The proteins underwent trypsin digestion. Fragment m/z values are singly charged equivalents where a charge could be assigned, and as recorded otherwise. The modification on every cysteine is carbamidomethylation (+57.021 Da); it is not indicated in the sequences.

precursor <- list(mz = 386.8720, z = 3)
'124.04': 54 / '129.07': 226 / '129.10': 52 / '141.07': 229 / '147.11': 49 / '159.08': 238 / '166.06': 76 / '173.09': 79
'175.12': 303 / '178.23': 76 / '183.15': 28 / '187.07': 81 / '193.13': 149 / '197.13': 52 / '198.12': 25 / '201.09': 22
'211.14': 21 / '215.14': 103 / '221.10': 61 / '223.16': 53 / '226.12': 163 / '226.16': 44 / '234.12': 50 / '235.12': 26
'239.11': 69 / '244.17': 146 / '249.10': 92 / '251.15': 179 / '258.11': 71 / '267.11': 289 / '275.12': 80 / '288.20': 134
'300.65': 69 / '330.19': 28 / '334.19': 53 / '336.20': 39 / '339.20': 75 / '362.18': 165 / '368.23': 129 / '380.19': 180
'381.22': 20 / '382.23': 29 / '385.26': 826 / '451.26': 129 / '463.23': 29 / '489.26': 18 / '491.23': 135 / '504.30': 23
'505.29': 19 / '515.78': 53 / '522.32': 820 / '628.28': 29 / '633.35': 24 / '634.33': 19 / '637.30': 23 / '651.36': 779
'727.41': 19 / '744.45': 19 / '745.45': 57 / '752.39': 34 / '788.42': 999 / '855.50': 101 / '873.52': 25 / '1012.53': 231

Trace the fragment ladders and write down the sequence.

The precursor's neutral mass is 1157.594 Da, given m/z 386.8720 and charge 3+.

The y series is read from the C-terminus and starts from water plus a proton (19.018):
y1 175.12: +156.10 = R
y2 288.20: +113.08 = L/I
y3 385.26: +97.06 = P
y4 522.32: +137.06 = H
y5 651.36: +129.04 = E
y6 788.42: +137.06 = H
From the last y ion to the whole peptide (MH+): 370.18 = residues not identified by this step

b fragments, read from the N-terminus, starting with one proton (1.007):
b ion 129.07: +128.06 = possibly Q, or A + G
b ion 258.11: +129.04 = E
b ion 637.30: +379.19 = residues not identified by this step

The complement of y 788.42 lies 113.08 from b 258.11: L/I

Putting the steps together: [128.06 Da]ELHEHPLR. This is not a full sequence. Leu and Ile weigh the same, so both are written L.

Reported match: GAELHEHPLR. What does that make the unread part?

Gap 128.06 -> GA (128.059)
Peptide mass: 1157.594 Da (calculated).

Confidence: secure
Peak identities:
mz,ion
788.42,y6
385.26,y3
522.32,y4
651.36,y5
175.12,y1
267.11,HE internal
1012.53,y8-H2O
129.07,b2
380.19,ELH internal
251.15,LH internal
362.18,ELH-H2O internal
193.13,y3++
288.20,y2
451.26,y7++
368.23,y3-NH3
249.10,HE-H2O internal
173.09,AE-CO internal
258.11,b3
239.11,HE-CO internal
515.78,y8++
223.16,LH-CO internal
183.15,PL-CO internal
235.12,HP internal
633.35,y5-H2O
504.30,y4-H2O
637.30,b6
201.09,AE internal
211.14,PL internal
505.29,y4-NH3
634.33,y5-NH3